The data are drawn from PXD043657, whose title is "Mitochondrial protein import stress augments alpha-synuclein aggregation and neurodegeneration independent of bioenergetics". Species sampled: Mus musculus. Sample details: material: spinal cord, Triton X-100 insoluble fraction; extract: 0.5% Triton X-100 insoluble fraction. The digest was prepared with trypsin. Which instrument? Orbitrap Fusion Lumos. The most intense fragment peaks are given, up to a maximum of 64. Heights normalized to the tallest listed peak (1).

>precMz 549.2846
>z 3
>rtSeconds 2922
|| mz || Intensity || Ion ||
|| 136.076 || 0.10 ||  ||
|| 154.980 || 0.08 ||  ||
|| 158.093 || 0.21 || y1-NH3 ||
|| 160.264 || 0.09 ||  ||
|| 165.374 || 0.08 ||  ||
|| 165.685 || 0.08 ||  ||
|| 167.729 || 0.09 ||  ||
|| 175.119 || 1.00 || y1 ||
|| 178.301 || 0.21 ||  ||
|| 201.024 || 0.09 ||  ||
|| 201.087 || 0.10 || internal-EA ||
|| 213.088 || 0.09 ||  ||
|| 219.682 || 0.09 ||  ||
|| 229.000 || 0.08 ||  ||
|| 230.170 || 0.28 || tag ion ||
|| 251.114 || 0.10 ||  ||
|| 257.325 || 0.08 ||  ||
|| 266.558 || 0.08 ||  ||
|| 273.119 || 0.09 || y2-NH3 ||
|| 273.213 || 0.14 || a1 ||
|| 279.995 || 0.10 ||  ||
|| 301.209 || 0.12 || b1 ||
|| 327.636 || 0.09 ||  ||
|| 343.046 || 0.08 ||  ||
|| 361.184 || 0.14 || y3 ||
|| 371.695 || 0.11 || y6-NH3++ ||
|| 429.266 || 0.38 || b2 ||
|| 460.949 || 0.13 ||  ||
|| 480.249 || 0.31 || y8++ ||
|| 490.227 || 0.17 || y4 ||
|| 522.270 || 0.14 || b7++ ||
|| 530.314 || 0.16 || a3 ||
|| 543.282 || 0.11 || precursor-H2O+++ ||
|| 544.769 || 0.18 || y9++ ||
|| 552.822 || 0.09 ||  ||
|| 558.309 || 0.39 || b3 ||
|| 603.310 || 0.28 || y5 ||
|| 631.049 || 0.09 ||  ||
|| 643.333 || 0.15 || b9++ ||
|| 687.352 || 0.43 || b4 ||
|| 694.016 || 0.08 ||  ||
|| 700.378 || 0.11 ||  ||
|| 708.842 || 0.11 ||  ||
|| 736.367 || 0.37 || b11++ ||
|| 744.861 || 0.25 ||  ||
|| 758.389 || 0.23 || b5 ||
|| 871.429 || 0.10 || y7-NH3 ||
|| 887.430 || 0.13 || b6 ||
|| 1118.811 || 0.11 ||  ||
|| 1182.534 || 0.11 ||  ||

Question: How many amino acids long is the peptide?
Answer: It contains 12 residues.

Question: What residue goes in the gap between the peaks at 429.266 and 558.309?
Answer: Subtraction gives 129.043, which matches the residue mass of glutamate (E) (129.043).

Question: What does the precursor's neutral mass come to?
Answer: 1644.832 Da, the result of (m/z minus 1.00728) times 3.

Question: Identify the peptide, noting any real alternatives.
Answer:
#1 (tmt)-AQEEAERLEADR (very strong)

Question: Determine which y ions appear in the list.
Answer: y1, y3, y4, y5, y8 and y9.

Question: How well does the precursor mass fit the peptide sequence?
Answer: Theoretical m/z = 549.2829, thus error = +3.0 ppm.